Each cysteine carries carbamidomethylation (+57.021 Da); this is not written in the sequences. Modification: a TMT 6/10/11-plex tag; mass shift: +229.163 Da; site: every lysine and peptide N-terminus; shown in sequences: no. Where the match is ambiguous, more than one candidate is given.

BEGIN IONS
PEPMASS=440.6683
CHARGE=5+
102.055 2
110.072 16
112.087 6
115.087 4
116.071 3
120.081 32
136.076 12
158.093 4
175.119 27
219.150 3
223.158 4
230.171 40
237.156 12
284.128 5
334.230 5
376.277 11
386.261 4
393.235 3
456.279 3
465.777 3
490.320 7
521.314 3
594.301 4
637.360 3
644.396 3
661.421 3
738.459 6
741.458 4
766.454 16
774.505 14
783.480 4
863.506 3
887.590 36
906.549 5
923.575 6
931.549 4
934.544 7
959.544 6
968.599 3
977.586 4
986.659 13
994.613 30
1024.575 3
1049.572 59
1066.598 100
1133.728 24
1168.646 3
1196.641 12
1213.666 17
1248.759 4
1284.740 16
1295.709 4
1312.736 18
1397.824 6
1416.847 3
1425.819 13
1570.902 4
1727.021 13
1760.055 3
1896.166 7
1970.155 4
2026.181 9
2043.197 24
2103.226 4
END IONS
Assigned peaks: y(1) +R = 175.119 | y(3) +KE = 661.421 | y(4) +L = 774.505 | y(5) +L = 887.590 | y(6) +V = 986.659 | y(7) +F = 1133.728 | y(8) +D = 1248.759 | y(10) +PA = 1416.847 | y(13) +PGR = 1727.021 | b(2)²⁺ +SR = 237.156 | b(5) +PGR = 783.480 | b(8) +PAD = 1066.598 | b(9) +F = 1213.666 | b(10) +V = 1312.736 | b(11) +L = 1425.819 | b(13) +LK = 1896.166 | y(1)-NH3 = 158.093 | y(3)-NH3 = 644.396 | b(2)-NH3 = 456.279 | b(5)-NH3 = 766.454 | b(6)-NH3 = 863.506 | b(7)-NH3 = 934.544 | b(8)-NH3 = 1049.572 | b(9)-NH3 = 1196.641 | b(10)-NH3 = 1295.709 | a(10) = 1284.740 | a(11) = 1397.824 | int PGRPAD = 594.301 | immonium E = 102.055 | immonium R-NH3 = 112.087 | immonium F = 120.081 | whole tag = 230.171
Proposed peptide: SRPGRPADFVLLKER 99%
Modified residues: only the fixed ones; Mass error: -0.1 ppm; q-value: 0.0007; Protein: Misshapen-like kinase 1 (MINK1, Q8N4C8); Residues: 794-808; Neutral mass: 2198.305 Da

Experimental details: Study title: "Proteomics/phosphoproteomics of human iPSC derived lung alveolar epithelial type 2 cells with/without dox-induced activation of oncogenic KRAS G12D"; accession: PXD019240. Species sampled: Homo sapiens. Sample conditions: strain: iPSC line with NKX2-1 GFP and SFTPC tdTomato reporters; material: iPSC-derived alveolar epithelial type 2 cells; genotype: doxycycline-inducible KRAS G12D in AAVS1; extract: whole proteome; tmt mix: doxycycline vs vehicle. Peptides were produced with trypsin as the protease. Instrument of acquisition: Q Exactive HF-X. Multiply charged fragments may be listed at their singly charged m/z, since the data were charge-deconvoluted.